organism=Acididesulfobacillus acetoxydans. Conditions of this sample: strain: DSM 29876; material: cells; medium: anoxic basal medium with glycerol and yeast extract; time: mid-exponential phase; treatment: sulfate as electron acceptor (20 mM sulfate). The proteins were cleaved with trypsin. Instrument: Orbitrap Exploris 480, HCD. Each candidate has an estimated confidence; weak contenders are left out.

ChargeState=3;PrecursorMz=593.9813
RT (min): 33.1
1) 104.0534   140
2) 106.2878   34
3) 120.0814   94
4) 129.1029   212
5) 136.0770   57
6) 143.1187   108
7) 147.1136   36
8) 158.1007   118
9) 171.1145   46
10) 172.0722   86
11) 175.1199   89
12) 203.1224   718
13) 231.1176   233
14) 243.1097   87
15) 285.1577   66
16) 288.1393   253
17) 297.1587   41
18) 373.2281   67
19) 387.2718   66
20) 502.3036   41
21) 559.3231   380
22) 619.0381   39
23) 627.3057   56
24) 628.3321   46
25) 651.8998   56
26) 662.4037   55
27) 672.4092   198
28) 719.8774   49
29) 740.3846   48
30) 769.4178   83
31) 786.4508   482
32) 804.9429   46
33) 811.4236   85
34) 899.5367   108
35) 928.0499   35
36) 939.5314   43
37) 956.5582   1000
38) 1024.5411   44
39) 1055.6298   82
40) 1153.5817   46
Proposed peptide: GNAVTALENVALWHER
Match confidence: strong
Chemical formula: C78H122N24O24; Precursor error: +8.8 ppm; Explained intensity: 13%; Bonds covered: 9 of 15; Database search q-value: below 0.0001; Organism: Acididesulfobacillus acetoxydans; Measured neutral mass: 1778.922 Da; Order taken from the database: G1-N2, T5-L7, N9-V10, W13-E15
Peak identities:
- b2, 172.07
- y1, 175.12
- b3, 243.11
- y4, 627.31
- y12++, 719.88
- y5, 740.38
- y13++, 769.42
- y14++, 804.94
- y6, 811.42
- y8, 1024.54
- y9, 1153.58
Probable second peptide in the scan: MVGLNLGDIVR (2+, m/z 593.84): b2 231.12, b3 288.14, y3 387.27, y4 502.30, y5 559.32, y6 672.41, y7 786.45, y8 899.54, y9 956.56, y10 1055.63